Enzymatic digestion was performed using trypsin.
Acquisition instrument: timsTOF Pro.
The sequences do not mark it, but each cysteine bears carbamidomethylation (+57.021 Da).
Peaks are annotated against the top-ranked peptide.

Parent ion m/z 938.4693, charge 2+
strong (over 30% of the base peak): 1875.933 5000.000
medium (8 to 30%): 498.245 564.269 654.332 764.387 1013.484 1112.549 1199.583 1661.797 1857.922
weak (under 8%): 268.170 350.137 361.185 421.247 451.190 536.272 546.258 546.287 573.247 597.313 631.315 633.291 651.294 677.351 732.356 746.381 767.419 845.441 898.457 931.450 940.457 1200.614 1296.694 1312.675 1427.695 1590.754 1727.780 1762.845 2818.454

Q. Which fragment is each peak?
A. 361.185 -> y3, 498.245 -> y4, 597.313 -> y5, 654.332 -> y6, 767.419 -> y7, 898.457 -> y8, 1013.484 -> y9, 1112.549 -> y10, 1199.583 -> y11, 1312.675 -> y12, 1427.695 -> y13, 1590.754 -> y14, 1661.797 -> y15, 1762.845 -> y16, 564.269 -> b5, 677.351 -> b6, 764.387 -> b7, 268.170 -> b3-H2O, 546.258 -> b5-H2O, 746.381 -> b7-H2O, 845.441 -> b8-H2O, 536.272 -> a5, 1875.933 -> precursor, 350.137 -> AYD internal

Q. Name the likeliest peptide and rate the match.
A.
1. ITAYDLSVDMLGVHADR 0.99